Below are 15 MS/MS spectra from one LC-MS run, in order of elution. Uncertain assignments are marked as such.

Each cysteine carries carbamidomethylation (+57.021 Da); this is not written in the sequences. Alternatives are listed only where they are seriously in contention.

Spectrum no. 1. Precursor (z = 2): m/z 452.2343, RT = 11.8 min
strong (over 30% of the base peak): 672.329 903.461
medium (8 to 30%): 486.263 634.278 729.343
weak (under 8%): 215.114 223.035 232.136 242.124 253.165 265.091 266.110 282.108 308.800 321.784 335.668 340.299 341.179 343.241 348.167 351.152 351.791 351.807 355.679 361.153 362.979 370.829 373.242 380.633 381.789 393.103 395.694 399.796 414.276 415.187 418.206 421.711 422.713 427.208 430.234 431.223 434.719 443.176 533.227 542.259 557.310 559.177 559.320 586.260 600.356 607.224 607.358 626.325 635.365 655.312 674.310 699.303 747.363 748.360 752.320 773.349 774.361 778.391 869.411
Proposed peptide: LRESADGR (85%)
Theoretical neutral mass: 902.4570 Da
Labelled peaks:
232.136  y2
418.206  y4
634.278  y6
395.694  y7 2+
486.263  b4
557.310  b5
672.329  b6
729.343  b7
215.114  y2-NH3
773.349  y7-NH3
253.165  b2-NH3
655.312  b6-NH3
903.461  p

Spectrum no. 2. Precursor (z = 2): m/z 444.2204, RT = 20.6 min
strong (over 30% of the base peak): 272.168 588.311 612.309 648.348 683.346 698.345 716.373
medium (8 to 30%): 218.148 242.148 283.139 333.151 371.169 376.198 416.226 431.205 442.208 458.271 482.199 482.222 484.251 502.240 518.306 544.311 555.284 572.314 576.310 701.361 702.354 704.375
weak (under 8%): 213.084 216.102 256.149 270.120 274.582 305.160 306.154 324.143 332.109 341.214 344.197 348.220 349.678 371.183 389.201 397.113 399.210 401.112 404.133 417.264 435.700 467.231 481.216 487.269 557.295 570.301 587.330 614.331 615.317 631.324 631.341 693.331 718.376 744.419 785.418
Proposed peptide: GFAGAPDPR (85%)
Theoretical neutral mass: 886.4297 Da
Labelled peaks:
272.168  y2
484.251  y4
555.284  y5
612.309  y6
683.346  y7
333.151  b4
467.231  y4-NH3
305.160  a4
435.700  p-NH3 2+

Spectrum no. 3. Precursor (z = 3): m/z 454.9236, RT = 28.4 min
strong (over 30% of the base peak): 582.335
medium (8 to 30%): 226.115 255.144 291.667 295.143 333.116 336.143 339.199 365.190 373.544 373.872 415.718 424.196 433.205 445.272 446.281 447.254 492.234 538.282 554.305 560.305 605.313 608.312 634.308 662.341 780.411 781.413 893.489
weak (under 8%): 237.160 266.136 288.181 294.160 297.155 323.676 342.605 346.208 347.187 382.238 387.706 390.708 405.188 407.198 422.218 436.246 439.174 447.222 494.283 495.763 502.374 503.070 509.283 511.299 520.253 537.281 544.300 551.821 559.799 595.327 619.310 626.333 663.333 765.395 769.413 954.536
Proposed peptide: none found

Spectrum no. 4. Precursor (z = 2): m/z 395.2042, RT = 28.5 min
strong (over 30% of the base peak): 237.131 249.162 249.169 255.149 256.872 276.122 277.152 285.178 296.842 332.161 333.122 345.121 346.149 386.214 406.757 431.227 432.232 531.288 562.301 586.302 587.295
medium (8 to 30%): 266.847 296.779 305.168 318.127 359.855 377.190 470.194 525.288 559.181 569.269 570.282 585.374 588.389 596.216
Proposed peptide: none found

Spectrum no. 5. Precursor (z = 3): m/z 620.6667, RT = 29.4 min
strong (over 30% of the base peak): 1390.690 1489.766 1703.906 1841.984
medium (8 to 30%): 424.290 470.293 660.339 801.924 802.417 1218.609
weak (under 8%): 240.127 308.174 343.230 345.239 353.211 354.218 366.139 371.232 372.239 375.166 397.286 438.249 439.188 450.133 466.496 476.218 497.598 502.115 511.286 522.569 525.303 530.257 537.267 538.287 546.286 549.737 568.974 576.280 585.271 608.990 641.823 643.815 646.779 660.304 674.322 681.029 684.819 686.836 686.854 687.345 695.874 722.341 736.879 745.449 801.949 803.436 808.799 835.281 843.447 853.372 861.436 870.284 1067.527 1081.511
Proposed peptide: GVTLVATSNRPPEDLYK (99%)
Theoretical neutral mass: 1858.9789 Da
Labelled peaks:
538.287  y4
861.436  y7
1218.609  y10
660.339  y11 2+
1390.690  y12
1489.766  y13
801.924  y14 2+
1703.906  y15
371.232  b4
470.293  b5
843.447  b9
686.854  y12-H2O 2+
687.345  y12-NH3 2+
736.879  y13-NH3 2+

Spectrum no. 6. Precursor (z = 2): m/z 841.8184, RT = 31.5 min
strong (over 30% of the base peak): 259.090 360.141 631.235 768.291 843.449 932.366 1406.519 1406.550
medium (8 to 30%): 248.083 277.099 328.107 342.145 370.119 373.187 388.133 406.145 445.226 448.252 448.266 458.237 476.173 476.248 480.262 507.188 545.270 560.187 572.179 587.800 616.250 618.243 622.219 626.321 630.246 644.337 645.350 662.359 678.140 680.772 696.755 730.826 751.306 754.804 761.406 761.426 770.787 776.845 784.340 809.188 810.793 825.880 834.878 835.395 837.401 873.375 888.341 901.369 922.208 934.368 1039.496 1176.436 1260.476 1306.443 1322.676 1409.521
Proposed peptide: unknown

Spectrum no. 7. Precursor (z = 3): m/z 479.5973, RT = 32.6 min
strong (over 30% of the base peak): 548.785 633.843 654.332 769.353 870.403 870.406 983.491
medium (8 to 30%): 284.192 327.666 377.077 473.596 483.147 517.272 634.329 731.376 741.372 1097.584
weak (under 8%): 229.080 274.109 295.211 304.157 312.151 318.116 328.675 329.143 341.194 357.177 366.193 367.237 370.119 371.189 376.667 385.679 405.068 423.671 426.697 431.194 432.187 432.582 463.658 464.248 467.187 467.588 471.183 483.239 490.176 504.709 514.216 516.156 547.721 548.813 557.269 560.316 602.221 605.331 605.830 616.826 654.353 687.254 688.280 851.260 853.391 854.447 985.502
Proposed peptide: no reliable match

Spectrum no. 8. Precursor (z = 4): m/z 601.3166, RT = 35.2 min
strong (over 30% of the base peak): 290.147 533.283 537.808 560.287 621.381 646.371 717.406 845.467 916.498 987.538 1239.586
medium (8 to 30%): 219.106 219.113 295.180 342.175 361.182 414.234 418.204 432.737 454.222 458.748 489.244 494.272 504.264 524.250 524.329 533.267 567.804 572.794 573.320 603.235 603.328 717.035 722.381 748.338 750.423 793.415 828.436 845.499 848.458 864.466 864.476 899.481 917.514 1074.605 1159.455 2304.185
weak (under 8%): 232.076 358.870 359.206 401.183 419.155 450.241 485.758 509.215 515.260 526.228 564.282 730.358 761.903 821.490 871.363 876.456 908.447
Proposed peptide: VGVIDHTVADYSAPLNEPIVHR (90%)
Theoretical neutral mass: 2401.2390 Da
Labelled peaks:
524.329  y4
621.381  y5
750.423  y6
864.466  y7
432.737  y7 2+
1074.605  y9
537.808  y9 2+
358.870  y9 3+
573.320  y10 2+
722.381  b7
504.264  b10 2+
603.328  b6-H2O
1239.586  b12-H2O
359.206  y9 3+ iso1

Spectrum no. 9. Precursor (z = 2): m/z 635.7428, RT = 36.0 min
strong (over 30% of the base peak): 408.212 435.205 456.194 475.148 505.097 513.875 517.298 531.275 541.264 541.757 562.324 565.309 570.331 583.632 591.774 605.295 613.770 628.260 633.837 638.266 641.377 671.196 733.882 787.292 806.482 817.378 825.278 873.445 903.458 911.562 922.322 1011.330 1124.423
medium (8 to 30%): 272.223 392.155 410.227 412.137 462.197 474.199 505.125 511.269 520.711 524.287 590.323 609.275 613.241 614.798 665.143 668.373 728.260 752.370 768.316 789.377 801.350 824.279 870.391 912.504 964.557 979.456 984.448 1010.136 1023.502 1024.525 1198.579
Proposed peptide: not identified

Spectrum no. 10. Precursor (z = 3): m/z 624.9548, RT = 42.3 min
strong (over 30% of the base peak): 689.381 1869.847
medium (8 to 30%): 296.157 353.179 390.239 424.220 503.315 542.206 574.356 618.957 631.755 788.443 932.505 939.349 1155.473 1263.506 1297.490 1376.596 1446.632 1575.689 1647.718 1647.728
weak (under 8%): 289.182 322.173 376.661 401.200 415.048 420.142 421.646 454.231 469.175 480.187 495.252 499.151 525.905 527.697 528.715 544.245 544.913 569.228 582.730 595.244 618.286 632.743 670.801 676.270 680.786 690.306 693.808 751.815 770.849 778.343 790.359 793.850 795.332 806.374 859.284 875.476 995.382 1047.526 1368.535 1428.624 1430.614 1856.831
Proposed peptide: unassigned

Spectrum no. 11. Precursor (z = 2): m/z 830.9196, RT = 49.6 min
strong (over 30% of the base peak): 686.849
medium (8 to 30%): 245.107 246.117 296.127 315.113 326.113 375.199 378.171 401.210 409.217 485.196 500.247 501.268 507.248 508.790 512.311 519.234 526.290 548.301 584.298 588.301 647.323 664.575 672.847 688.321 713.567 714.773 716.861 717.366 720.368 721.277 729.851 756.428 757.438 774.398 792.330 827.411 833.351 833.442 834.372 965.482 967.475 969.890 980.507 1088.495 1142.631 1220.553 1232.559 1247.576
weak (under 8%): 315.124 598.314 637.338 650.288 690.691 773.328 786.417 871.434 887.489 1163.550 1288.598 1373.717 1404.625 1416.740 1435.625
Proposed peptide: no peptide assigned

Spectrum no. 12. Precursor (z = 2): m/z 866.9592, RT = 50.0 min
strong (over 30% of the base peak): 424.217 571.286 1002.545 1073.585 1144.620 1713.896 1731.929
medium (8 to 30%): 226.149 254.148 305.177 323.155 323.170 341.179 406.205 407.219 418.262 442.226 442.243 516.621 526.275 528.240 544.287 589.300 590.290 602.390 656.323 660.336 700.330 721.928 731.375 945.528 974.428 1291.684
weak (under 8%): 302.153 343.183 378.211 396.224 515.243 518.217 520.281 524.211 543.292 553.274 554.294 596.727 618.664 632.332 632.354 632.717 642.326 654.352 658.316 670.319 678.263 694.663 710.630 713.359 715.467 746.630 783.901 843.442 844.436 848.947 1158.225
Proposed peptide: none found

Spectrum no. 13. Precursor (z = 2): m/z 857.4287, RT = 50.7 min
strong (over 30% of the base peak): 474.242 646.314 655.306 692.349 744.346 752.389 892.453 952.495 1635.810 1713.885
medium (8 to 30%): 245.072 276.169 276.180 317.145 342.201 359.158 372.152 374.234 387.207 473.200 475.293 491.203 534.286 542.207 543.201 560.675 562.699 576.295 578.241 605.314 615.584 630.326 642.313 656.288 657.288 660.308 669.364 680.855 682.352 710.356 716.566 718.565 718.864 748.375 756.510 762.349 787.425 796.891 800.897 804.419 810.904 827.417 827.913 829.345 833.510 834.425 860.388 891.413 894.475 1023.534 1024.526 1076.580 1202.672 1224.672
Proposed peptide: unknown

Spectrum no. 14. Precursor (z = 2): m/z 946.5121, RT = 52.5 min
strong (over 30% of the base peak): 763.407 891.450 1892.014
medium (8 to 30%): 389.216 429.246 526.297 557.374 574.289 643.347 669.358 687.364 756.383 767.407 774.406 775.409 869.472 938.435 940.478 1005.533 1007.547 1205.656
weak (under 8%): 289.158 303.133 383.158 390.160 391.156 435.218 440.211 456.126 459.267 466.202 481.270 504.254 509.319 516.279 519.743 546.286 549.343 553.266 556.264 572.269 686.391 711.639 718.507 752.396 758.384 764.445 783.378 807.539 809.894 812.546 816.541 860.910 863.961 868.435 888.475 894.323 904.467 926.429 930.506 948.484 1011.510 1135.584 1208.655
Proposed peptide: none found

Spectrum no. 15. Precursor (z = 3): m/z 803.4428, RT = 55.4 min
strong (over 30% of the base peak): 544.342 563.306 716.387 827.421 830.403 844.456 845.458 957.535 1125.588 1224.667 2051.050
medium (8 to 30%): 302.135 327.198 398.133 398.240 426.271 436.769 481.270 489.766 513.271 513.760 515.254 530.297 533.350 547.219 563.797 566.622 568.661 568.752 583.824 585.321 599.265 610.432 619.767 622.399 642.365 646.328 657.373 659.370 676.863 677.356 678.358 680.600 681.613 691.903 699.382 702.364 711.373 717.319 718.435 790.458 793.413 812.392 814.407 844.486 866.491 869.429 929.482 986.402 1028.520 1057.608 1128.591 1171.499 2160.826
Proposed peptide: unknown

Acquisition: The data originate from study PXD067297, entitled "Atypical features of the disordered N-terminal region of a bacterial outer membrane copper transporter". Derived from Caulobacter vibrioides NA1000. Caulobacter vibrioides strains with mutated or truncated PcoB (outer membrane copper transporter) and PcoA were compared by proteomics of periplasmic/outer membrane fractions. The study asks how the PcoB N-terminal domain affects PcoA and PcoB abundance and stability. Sample details: strain: NA1000; medium: PYE. The protease used was trypsin. Note that the instrument was timsTOF Pro.